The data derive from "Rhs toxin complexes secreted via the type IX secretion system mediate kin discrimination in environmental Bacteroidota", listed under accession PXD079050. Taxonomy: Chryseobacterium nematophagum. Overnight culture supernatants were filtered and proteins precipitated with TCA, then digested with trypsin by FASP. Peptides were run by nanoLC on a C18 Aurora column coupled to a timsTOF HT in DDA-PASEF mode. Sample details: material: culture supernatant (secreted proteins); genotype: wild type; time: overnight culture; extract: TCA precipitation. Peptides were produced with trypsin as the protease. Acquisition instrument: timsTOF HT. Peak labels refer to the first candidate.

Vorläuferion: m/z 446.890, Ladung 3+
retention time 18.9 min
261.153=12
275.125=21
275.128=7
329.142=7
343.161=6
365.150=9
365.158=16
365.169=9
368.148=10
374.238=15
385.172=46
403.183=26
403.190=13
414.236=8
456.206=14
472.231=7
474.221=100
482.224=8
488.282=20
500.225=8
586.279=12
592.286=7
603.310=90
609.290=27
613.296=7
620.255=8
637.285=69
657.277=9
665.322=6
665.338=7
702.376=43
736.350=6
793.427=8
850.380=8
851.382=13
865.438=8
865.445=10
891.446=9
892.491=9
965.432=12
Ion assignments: 261.153 y2 +NK | 374.238 y3 +L | 488.282 y4 +N | 603.310 y5 +D | 702.376 y6 +V | 865.445 y7 +Y | 275.125 b2 +HH | 403.183 b3 +Q | 474.221 b4 +A | 637.285 b5 +Y | 736.350 b6 +V | 851.382 b7 +D | 965.432 b8 +N | 586.279 y5-NH3 | 592.286 y10-H2O++ | 385.172 b3-H2O | 456.206 b4-H2O | 620.255 b5-NH3 | 609.290 a5 | 343.161 internal DNL | 500.225 internal HQAY
Possible identities:
* HHQAYVDNLNK, high, 99%
Theoretical neutral mass: 1337.6476 Da; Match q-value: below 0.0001; Measured neutral mass: 1337.648 Da; Residues the ladder does not order: N10-K11